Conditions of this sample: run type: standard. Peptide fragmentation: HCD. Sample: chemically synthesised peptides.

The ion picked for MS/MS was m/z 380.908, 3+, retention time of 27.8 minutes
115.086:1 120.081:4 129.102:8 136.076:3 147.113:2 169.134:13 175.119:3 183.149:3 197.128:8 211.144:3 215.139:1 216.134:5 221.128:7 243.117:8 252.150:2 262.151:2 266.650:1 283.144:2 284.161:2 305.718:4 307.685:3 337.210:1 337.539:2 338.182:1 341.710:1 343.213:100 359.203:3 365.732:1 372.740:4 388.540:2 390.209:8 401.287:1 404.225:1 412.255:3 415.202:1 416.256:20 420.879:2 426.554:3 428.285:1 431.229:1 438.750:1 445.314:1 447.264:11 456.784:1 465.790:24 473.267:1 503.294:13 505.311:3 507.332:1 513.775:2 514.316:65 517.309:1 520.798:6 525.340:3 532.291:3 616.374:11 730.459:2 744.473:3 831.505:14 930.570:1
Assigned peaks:
ion	m/z
internal-PV-28	169.134
y1	175.119
a2	183.149
internal-PV	197.128
b2	211.144
internal-SK	216.134
y4(2+)	252.150
y2	262.151
internal-PVS	284.161
y9(3+)	343.213
y6(2+)	372.740
y3	390.209
internal-PVSK	412.255
y7(2+)	416.256
internal-VSKI	428.285
y8-18(2+)	456.784
y8(2+)	465.790
y4	503.294
y9-18(2+)	505.311
b5-18	507.332
y9(2+)	514.316
b5	525.340
y5	616.374
y6	744.473
y7	831.505
y8	930.570
First choice: IPVSKIIQSR
Confidence in the match: high
Could also be: none in contention
Modifications: none
Elemental formula: C51H93N15O14
Calculated mass: 1139.7026 Da
Intensity explained: 77%